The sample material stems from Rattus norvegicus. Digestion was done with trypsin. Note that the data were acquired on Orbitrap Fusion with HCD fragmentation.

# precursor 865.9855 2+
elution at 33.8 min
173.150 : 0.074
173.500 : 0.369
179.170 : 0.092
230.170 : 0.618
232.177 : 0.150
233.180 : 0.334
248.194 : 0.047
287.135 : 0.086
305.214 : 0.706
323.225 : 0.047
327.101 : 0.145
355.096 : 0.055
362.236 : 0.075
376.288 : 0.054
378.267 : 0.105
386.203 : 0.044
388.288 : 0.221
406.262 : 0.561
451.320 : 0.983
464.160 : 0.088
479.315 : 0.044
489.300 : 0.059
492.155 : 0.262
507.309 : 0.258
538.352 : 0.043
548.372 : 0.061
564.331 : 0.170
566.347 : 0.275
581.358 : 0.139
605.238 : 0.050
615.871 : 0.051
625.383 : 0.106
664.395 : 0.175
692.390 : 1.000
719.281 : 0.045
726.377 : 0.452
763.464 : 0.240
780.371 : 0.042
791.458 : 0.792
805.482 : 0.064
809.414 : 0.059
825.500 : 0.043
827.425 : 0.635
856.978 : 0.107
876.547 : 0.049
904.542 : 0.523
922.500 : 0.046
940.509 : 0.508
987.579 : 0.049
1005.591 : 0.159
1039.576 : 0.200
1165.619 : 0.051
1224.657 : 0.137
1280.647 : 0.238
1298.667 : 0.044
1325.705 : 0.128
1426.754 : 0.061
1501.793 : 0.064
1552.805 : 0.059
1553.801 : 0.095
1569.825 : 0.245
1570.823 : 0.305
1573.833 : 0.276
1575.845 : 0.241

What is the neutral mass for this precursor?
With 1.00728 as the proton mass, (m/z − 1.00728) × 2 = 1729.956 Da.

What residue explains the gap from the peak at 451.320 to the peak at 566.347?
Subtraction gives 115.027, which matches the residue mass of aspartate (D) (115.027).

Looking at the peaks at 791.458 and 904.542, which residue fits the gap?
The two peaks differ by 113.084; this matches leucine or isoleucine (L/I), residue mass 113.084.

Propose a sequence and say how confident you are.
(tmtpro)-TTGQVLTC(cam)DK(tmtpro) [confident, 99%]

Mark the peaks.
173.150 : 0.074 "?"
173.500 : 0.369 "?"
179.170 : 0.092 "?"
230.170 : 0.618 "?"
232.177 : 0.150 "?"
233.180 : 0.334 "?"
248.194 : 0.047 "?"
287.135 : 0.086 "internal TGQ"
305.214 : 0.706 "whole tag"
323.225 : 0.047 "?"
327.101 : 0.145 "?"
355.096 : 0.055 "?"
362.236 : 0.075 "?"
376.288 : 0.054 "?"
378.267 : 0.105 "a1+"
386.203 : 0.044 "internal TGQV"
388.288 : 0.221 "?"
406.262 : 0.561 "b1+"
451.320 : 0.983 "y1+"
464.160 : 0.088 "?"
479.315 : 0.044 "a2+"
489.300 : 0.059 "b2-H2O+"
492.155 : 0.262 "?"
507.309 : 0.258 "b2+"
538.352 : 0.043 "?"
548.372 : 0.061 "?"
564.331 : 0.170 "b3+"
566.347 : 0.275 "y2+"
581.358 : 0.139 "?"
605.238 : 0.050 "?"
615.871 : 0.051 "?"
625.383 : 0.106 "?"
664.395 : 0.175 "a4+"
692.390 : 1.000 "b4+"
719.281 : 0.045 "?"
726.377 : 0.452 "y3+"
763.464 : 0.240 "a5+"
780.371 : 0.042 "?"
791.458 : 0.792 "b5+"
805.482 : 0.064 "?"
809.414 : 0.059 "y4-H2O+"
825.500 : 0.043 "?"
827.425 : 0.635 "y4+"
856.978 : 0.107 "precursor-H2O++"
876.547 : 0.049 "a6+"
904.542 : 0.523 "b6+"
922.500 : 0.046 "y5-H2O+"
940.509 : 0.508 "y5+"
987.579 : 0.049 "b7-H2O+"
1005.591 : 0.159 "b7+"
1039.576 : 0.200 "y6+"
1165.619 : 0.051 "b8+"
1224.657 : 0.137 "y8+"
1280.647 : 0.238 "b9+"
1298.667 : 0.044 "?"
1325.705 : 0.128 "y9+"
1426.754 : 0.061 "?"
1501.793 : 0.064 "?"
1552.805 : 0.059 "?"
1553.801 : 0.095 "?"
1569.825 : 0.245 "?"
1570.823 : 0.305 "?"
1573.833 : 0.276 "?"
1575.845 : 0.241 "?"

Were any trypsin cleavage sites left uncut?
It has none.

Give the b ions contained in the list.
b1, b2, b3, b4, b5, b6, b7, b8 and b9.